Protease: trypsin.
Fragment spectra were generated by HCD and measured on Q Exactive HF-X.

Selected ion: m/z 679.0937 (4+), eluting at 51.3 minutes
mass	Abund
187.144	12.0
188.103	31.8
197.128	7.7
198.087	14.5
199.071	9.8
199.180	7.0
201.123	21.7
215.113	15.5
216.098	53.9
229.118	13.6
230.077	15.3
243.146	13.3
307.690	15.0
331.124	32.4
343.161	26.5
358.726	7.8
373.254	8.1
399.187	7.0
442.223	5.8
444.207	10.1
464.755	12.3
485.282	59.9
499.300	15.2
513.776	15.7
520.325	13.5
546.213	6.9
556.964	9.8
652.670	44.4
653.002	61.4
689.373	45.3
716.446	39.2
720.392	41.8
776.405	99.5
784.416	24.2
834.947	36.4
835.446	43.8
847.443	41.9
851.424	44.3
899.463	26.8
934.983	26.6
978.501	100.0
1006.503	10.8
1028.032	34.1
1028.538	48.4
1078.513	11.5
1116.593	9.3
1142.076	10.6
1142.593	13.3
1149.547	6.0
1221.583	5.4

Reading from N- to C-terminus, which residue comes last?
Arginine [R].

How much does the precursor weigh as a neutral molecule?
The m/z less the proton mass (1.00728), all multiplied by 4, is 2712.346 Da.

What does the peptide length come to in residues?
The peptide is 24 residues long.

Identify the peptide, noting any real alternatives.
1. NTTNDLVSAETQSTPKPWEVRPSR - 99%

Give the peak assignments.
188.103 a2, 198.087 b2-18, 199.071 b2-17, 216.098 b2, 307.690 y5^2+, 331.124 int TND, 343.161 int NDL, 444.207 int TNDL, 513.776 y8^2+, 546.213 b5, 556.964 y14^3+, 652.670 y17^3+, 653.002 y17^3+ M+1, 720.392 y12^2+, 784.416 y13^2+, 834.947 y14^2+, 835.446 y14^2+ M+1, 899.463 y15^2+, 934.983 y16^2+, 978.501 y17^2+, 1028.032 y18^2+, 1028.538 y18^2+ M+1, 1142.076 y20^2+

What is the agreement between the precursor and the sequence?
The theoretical m/z is 679.0940, which gives an error of -0.4 ppm.

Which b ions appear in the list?
b2 and b5.